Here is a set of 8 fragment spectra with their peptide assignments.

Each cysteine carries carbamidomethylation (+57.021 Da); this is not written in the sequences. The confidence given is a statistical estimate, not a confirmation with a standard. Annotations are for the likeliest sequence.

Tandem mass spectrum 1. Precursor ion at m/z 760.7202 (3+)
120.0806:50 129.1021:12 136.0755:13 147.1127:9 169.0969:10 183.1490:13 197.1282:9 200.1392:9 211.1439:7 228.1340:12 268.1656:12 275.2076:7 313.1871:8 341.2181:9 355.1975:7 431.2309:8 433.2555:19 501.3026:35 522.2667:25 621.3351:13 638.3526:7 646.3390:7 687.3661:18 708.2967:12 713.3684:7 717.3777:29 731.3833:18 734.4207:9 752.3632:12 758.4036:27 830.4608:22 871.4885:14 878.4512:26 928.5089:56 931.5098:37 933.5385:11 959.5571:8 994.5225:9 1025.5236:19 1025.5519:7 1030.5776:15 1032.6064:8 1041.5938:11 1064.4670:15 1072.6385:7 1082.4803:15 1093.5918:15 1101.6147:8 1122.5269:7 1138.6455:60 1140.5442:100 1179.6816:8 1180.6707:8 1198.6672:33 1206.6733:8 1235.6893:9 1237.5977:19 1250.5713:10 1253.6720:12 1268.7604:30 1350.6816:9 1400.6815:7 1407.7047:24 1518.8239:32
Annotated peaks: y1 (147.1127) | y6 (646.3390) | y7 (717.3777) | y8 (830.4608) | y9 (931.5098) | y10 (1030.5776) | y11 (1101.6147) | y12 (1198.6672) | b4 (431.2309) | b7 (752.3632) | b10 (1082.4803) | b12 (1250.5713) | y1-H2O (129.1021) | y2-H2O (200.1392) | b2-CH4SO (197.1282) | b10-H2O (1064.4670) | int. PAV (268.1656) | int. SPAV (355.1975) | Imm-Y (136.0755)
Peptide candidates:
* IM[Oxidation]GITGYQDSPAVTLADLEAAK: 0.90
Theoretical neutral mass: 2279.1355 Da
Error: +1.4 ppm

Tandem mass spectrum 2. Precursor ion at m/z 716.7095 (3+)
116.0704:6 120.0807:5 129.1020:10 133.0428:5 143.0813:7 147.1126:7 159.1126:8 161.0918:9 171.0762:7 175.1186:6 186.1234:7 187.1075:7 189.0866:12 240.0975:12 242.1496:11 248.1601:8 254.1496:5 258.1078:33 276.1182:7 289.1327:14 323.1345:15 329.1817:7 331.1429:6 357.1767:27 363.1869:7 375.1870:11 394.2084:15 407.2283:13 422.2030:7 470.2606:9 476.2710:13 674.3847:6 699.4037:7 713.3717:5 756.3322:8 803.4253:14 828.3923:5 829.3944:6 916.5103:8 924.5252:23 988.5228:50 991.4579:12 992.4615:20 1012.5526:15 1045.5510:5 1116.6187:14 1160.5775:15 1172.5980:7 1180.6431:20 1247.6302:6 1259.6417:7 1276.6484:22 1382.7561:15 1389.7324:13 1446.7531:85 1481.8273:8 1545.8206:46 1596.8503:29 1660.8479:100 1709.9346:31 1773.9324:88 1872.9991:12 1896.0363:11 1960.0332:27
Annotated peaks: y1 (175.1186) | y9 (988.5228) | y10 (1116.6187) | y11 (1276.6484) | y12 (1389.7324) | y13 (1446.7531) | y14 (1545.8206) | y15 (1660.8479) | y16 (1773.9324) | y17 (1872.9991) | y18 (1960.0332) | b2 (189.0866) | b3 (276.1182) | b4 (375.1870) | y9-CH4SO (924.5252) | y13-CH4SO (1382.7561) | y14-CH4SO (1481.8273) | y15-CH4SO (1596.8503) | y16-CH4SO (1709.9346) | y18-CH4SO (1896.0363) | b2-H2O (171.0762) | b3-H2O (258.1078) | b4-H2O (357.1767) | b5-H2O (470.2606) | a2 (161.0918) | int. SV-CO (159.1126) | int. SV (187.1075) | int. QL (242.1496) | int. CK (289.1327) | int. GLC (331.1429) | Imm-C(cam) (133.0428)
Peptide candidates:
* STSVIDVGLCKPM[Oxidation]TGQLVAR: 0.99
Theoretical neutral mass: 2147.1079 Da
Error: -0.6 ppm

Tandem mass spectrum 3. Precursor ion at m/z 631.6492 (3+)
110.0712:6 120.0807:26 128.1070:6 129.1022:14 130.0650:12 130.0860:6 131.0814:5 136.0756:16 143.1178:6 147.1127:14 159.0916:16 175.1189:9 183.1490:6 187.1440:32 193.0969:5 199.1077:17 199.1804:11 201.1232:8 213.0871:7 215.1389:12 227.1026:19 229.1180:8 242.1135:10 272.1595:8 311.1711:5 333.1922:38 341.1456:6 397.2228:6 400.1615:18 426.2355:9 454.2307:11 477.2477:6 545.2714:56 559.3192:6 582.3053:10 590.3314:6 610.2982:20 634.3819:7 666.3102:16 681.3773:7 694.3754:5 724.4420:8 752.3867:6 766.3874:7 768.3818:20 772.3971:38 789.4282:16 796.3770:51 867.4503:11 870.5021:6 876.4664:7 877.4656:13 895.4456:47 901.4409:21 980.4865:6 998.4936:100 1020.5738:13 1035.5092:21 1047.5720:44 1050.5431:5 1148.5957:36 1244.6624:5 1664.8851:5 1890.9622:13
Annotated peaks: y1 (147.1127) | y2 (333.1922) | y4 (545.2714) | y7 (772.3971) | y8 (901.4409) | y9 (998.4936) | b3 (400.1615) | b5 (610.2982) | b6 (796.3770) | b7 (895.4456) | y1-H2O (129.1022) | y1-NH3 (130.0860) | y9-H2O (980.4865) | a5 (582.3053) | a6 (768.3818) | a7 (867.4503) | int. PE-CO (199.1077) | int. PD (213.0871) | int. PE (227.1026) | int. PEGG (341.1456) | int. PIW (397.2228) | int. PEGGI (454.2307) | Imm-H (110.0712) | Imm-F (120.0807) | Imm-W (159.0916)
Peptide candidates:
* FDHPIWVPEGGIPDWK: 0.99
Theoretical neutral mass: 1891.9257 Da
Error: +0.0 ppm

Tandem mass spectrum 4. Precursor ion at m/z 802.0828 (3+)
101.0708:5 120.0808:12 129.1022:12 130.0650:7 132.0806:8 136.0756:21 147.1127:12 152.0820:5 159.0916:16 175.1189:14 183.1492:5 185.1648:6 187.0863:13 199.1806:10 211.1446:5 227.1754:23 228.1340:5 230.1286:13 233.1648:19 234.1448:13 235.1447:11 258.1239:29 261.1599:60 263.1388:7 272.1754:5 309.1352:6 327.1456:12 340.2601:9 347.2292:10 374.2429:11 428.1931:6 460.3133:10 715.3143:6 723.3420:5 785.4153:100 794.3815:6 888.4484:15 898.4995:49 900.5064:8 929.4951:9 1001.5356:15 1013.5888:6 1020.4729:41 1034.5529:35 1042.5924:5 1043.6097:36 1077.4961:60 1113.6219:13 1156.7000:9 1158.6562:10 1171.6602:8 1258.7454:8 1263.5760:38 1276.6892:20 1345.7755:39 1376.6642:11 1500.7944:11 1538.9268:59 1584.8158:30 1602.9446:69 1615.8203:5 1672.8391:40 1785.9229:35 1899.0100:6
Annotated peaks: y1 (175.1189) | y7 (900.5064) | y8 (1013.5888) | y10 (1171.6602) | y14 (1500.7944) | y15 (1615.8203) | y16 (1672.8391) | y17 (1785.9229) | y18 (1899.0100) | b2 (263.1388) | a2 (235.1447) | Imm-Q (101.0708) | Imm-F (120.0808) | Imm-Y (136.0756)
Peptide candidates:
* VYENLLGDGSNASALSHIQFIR: 0.90
Theoretical neutral mass: 2403.2183 Da
Error: +3.4 ppm

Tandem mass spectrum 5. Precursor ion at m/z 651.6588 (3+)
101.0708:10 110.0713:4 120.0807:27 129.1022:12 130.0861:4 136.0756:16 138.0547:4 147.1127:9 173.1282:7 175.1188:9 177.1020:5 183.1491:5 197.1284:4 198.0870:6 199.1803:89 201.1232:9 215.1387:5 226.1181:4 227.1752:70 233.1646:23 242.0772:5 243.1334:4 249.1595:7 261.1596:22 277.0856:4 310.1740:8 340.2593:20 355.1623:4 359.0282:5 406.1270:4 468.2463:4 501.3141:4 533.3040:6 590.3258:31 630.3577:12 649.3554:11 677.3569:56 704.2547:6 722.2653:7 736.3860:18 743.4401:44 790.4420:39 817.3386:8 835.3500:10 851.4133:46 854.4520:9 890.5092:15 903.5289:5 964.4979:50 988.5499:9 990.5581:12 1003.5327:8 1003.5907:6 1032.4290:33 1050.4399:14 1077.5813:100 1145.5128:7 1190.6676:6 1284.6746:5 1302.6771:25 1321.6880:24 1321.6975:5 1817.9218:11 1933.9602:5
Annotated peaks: y1 (175.1188) | y5 (533.3040) | y6 (590.3258) | y7 (677.3569) | y8 (790.4420) | y9 (903.5289) | y10 (990.5581) | b2 (277.0856) | b3 (406.1270) | b7 (722.2653) | b8 (835.3500) | b10 (1050.4399) | b7-H2O (704.2547) | b8-H2O (817.3386) | b10-H2O (1032.4290) | b11-H2O (1145.5128) | Imm-Q (101.0708)
Peptide candidates:
* M[Oxidation]EEAGSTLQSLLSGGVTTR: 0.99
Theoretical neutral mass: 1951.9521 Da
Error: +1.3 ppm

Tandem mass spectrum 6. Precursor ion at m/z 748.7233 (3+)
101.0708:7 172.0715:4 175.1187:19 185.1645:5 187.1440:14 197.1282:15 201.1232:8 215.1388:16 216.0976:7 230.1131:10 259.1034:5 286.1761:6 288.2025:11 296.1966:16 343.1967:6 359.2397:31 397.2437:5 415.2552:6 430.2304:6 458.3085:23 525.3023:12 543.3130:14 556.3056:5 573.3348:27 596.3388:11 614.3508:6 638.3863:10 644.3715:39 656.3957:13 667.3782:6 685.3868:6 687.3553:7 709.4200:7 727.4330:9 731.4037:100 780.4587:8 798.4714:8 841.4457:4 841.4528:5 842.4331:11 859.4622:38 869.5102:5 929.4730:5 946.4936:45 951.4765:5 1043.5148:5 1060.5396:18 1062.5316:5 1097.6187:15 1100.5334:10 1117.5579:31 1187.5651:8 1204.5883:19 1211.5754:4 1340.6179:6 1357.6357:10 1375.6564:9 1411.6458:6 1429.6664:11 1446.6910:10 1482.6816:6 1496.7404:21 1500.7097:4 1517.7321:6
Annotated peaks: y1 (175.1187) | y2 (288.2025) | y3 (359.2397) | y4 (458.3085) | y5 (573.3348) | y6 (644.3715) | y7 (731.4037) | y8 (859.4622) | y8++ (430.2304) | y9 (946.4936) | y10 (1060.5396) | y11 (1117.5579) | y12 (1204.5883) | y14 (1375.6564) | y15 (1446.6910) | y16 (1517.7321) | b2 (215.1388) | b4 (415.2552) | b5 (543.3130) | b6 (656.3957) | b7 (727.4330) | b8 (798.4714) | b9 (869.5102) | y5-NH3 (556.3056) | y8-H2O (841.4528) | y8-NH3 (842.4331) | y9-NH3 (929.4730) | y10-NH3 (1043.5148) | y11-NH3 (1100.5334) | y12-NH3 (1187.5651) | y14-H2O (1357.6357) | y15-NH3 (1429.6664) | y16-NH3 (1500.7097) | b2-H2O (197.1282) | b3-H2O (296.1966) | b4-H2O (397.2437) | b5-H2O (525.3023) | b6-H2O (638.3863) | b7-H2O (709.4200) | b8-H2O (780.4587) | b16-NH3 (1496.7404) | a2 (187.1440) | int. GN (172.0715) | int. TV (201.1232) | int. SQ (216.0976) | int. TQ (230.1131) | int. GNS (259.1034) | int. TQL (343.1967) | Imm-Q (101.0708)
Peptide candidates:
* ITVTQLAAAGNSGNSQSADVALR: 0.99
Theoretical neutral mass: 2243.1506 Da
Error: -1.1 ppm

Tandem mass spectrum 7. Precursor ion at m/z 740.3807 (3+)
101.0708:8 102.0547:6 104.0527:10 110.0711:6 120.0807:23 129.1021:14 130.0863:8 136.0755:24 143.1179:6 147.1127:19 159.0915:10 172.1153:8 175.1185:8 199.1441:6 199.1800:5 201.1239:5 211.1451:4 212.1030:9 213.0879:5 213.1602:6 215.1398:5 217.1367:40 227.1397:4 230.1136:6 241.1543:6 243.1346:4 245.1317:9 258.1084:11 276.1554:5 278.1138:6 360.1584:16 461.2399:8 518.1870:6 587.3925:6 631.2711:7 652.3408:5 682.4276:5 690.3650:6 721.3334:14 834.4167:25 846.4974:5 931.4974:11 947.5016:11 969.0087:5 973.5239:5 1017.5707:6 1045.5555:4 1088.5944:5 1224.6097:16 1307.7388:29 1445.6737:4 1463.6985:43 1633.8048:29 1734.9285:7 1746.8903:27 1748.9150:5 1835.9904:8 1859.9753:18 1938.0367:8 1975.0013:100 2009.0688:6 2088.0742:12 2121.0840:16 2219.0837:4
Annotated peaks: y1 (147.1127) | y2 (276.1554) | y8 (973.5239) | y13 (1633.8048) | y14 (1746.8903) | y15 (1859.9753) | y16 (1975.0013) | y17 (2088.0742) | b2 (245.1317) | b3 (360.1584) | y1-H2O (129.1021) | y1-NH3 (130.0863) | a2 (217.1367) | int. VL (213.1602) | int. EL-CO (215.1398) | int. EL (243.1346) | Imm-E (102.0547) | Imm-M (104.0527) | Imm-Y (136.0755)
Peptide candidates:
* MIDLIYRPEDEVLNELEK: 0.90
Theoretical neutral mass: 2218.1191 Da
Error: +0.5 ppm

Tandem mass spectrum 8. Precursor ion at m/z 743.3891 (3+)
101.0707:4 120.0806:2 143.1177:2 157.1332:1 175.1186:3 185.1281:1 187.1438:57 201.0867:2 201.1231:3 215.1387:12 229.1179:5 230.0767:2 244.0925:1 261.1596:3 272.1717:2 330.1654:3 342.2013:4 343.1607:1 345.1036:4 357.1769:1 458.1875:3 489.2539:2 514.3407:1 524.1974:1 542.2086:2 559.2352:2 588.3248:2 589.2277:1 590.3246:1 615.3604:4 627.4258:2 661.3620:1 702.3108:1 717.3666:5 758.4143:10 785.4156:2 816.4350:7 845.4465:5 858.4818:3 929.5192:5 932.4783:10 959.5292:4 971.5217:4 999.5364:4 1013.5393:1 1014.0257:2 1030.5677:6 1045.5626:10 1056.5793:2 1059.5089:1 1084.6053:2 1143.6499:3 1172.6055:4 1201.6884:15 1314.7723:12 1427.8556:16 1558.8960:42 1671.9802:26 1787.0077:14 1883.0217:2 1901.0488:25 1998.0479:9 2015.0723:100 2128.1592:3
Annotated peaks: y1 (175.1186) | y4 (489.2539) | y5 (588.3248) | y6 (717.3666) | y7 (816.4350) | y8 (929.5192) | y10 (1172.6055) | Imm-Q (101.0707)
Peptide candidates:
* KDSNAVKEALDQLVEVGWAR: 0.90
Theoretical neutral mass: 2227.1597 Da
Error: -6.4 ppm

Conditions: The sample was taken from Nicotiana benthamiana. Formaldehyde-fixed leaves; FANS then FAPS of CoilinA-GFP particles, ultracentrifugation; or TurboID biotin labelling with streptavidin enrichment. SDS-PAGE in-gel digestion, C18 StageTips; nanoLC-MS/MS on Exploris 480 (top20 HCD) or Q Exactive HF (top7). Digested with trypsin. The software merged each recognised isotope cluster into one peak at charge 1.